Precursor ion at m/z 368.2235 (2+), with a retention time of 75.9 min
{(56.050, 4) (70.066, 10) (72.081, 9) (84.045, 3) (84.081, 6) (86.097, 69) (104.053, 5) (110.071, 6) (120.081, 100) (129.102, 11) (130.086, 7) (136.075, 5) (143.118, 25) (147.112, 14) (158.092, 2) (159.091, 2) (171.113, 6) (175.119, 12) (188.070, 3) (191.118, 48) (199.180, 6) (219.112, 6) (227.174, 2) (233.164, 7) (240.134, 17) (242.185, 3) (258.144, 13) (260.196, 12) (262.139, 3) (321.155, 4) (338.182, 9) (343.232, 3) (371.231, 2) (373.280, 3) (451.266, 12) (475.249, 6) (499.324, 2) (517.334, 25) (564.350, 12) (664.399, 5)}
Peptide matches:
  AFGSLLK (confidence 98%)
Modifications: none; Formula: C35H58N8O9; Theoretical neutral mass: 734.4327 Da; Error: -0.3 ppm; Share of listed intensity explained: 70%; Neutral mass: 734.432 Da; Order taken from the database: G3-S4
Explained peaks: immonium K-NH3 at 84.08, immonium L/I at 86.10, immonium F at 120.08, y1-H2O at 129.10, y1-NH3 at 130.09, y1 at 147.11, a2 at 191.12, internal-LL-CO at 199.18, b2 at 219.11, internal-LL at 227.17, internal-GSL-H2O at 240.13, y2-H2O at 242.19, internal-GSL at 258.14, y2 at 260.20, y3 at 373.28, y5-H2O at 499.32, y5 at 517.33, y6 at 664.40

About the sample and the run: The analysed material came from Mus musculus. Experimental condition: genotype: wild type. Enzyme used for proteolysis: trypsin. Spectra from Q Exactive Plus, fragmentation method HCD.